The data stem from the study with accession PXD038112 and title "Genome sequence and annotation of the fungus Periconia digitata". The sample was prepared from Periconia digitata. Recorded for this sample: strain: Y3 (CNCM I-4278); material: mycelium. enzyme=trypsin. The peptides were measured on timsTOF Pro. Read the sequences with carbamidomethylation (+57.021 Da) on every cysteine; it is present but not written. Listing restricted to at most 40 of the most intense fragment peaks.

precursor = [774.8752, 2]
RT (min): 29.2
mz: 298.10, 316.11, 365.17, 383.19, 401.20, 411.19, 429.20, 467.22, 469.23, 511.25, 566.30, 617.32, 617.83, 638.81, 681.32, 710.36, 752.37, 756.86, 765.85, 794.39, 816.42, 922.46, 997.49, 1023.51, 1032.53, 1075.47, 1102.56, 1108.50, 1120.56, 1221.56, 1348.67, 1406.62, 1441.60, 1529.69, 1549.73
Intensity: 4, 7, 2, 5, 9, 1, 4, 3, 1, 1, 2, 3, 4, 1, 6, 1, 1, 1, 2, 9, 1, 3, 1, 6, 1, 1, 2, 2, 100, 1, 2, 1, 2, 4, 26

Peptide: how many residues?
The peptide has 13 residues.

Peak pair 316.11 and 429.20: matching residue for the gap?
The peaks are 113.09 apart, matching leucine or isoleucine (L/I) with residue mass 113.08.

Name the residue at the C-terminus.
Arginine, R.

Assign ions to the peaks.
467.22  y3
566.30  y4
681.32  y5
794.39  y6
922.46  y7
1023.51  y8
1120.56  y9
617.32  y10^2
1348.67  y11
710.36  y12^2
316.11  b3
429.20  b4
1102.56  y9-H2O
298.10  b3-H2O
411.19  b4-H2O
401.20  a4
617.83  y10^2+i

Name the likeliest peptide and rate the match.
EADIPTQIDVYER (0.99)